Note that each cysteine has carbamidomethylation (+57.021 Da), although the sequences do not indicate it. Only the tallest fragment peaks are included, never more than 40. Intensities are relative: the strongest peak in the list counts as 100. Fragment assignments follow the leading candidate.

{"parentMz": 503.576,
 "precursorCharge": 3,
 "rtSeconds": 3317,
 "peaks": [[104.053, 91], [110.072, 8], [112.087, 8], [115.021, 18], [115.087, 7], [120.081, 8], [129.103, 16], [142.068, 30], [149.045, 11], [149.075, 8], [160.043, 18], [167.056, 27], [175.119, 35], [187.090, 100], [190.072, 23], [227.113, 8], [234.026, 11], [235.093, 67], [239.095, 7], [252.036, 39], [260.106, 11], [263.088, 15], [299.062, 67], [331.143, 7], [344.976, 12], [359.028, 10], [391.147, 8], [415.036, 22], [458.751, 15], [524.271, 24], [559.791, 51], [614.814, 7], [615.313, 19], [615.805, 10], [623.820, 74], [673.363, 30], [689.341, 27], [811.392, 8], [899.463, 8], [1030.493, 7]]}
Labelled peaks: y1 (175.119), y6 (673.363), y8^2+ (458.751), y9^2+ (524.271), y10^2+ (559.791), y11^2+ (623.820), y12^2+ (689.341), b2 (263.088), b3 (391.147), y8-NH3 (899.463), y11-H2O^2+ (614.814), a2 (235.093), int(MQ) (260.106), int(MQA) (331.143), immonium M (104.053), immonium R-NH3 (112.087)
Possible sequences:
  MMQAMSRPLNSSR (0.99)
Elemental formula: C59H105N21O19S3; Theoretical neutral mass: 1507.7058 Da; Matched intensity: 49%; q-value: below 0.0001; Source protein: Enoyl-CoA hydratase/isomerase domain-containing protein (LtaPh_3633800, A0A640KUU3); Position in protein: 228-240; Species: Leishmania tarentolae; Residues whose order the peaks leave open: S6-R7, P8-S12

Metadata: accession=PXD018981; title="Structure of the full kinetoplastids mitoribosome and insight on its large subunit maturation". Organisms in this study: Leishmania tarentolae and Trypanosoma cruzi cruzi. Protease used: trypsin. Spectra from Q Exactive, fragmentation method HCD.